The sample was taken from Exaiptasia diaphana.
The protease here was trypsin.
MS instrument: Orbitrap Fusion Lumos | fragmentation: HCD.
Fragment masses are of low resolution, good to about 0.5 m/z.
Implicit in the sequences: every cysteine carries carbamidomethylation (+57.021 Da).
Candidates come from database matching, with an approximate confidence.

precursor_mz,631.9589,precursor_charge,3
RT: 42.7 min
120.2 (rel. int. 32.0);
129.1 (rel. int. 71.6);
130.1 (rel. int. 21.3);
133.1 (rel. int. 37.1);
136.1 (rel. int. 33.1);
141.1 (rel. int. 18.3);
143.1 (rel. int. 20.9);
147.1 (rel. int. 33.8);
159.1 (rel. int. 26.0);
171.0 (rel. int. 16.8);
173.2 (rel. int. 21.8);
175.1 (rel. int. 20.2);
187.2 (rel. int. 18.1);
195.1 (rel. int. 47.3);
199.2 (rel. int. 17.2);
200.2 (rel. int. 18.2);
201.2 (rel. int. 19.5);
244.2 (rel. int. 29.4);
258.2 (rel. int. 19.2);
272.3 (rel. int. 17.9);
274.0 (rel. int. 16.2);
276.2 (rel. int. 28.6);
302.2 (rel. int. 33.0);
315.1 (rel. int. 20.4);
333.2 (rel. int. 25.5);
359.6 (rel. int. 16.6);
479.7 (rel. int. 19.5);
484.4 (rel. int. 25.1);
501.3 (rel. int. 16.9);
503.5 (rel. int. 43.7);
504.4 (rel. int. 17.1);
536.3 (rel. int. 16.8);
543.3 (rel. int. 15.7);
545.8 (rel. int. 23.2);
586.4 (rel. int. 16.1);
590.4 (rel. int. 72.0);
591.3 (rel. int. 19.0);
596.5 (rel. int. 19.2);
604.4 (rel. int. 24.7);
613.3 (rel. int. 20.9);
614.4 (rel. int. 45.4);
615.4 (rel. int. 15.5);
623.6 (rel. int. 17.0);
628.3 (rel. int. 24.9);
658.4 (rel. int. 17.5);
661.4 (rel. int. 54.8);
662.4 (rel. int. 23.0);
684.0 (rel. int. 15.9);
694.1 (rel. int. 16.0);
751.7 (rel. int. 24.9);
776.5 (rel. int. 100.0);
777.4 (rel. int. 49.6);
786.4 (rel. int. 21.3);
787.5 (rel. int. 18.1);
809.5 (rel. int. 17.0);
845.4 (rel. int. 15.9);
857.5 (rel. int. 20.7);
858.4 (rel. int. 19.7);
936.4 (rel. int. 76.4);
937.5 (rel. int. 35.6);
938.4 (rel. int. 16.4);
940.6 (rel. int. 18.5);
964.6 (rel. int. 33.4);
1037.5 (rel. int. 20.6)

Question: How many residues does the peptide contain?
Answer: 18 residues.

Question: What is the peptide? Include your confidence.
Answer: AKDWIGDATCDASGLGEK (high)

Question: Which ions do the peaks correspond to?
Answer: {"y1-H2O+": 129.1, "y1+": 147.1, "Imm-W": 159.1, "b2+": 200.2, "y2-H2O+": 258.2, "y2+": 276.2, "b3+ or y3-H2O+": 315.1, "y3+": 333.2, "b9++": 479.7, "b4+": 501.3, "y5+": 503.5, "y5+ isotope": 504.4, "a5+": 586.4, "y6+": 590.4, "y6+ isotope": 591.3, "b5+": 614.4, "b5+ isotope": 615.4, "y7+": 661.4, "y7+ isotope": 662.4, "y8+": 776.5, "y8+ isotope": 777.4, "b7+": 786.4, "b8+": 857.5, "y9+": 936.4, "y9+ isotope": 937.5, "y10+": 1037.5}

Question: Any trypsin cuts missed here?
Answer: 1 (after K2).

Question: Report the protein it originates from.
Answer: Vinculin (A0A913WQC0), residues 276 to 293.

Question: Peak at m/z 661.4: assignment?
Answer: At m/z 661.4: y7+, corresponding to the last 7 residues (ASGLGEK), charge 1+.

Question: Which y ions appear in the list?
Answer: y1, y2, y3, y5, y6, y7, y8, y9 and y10.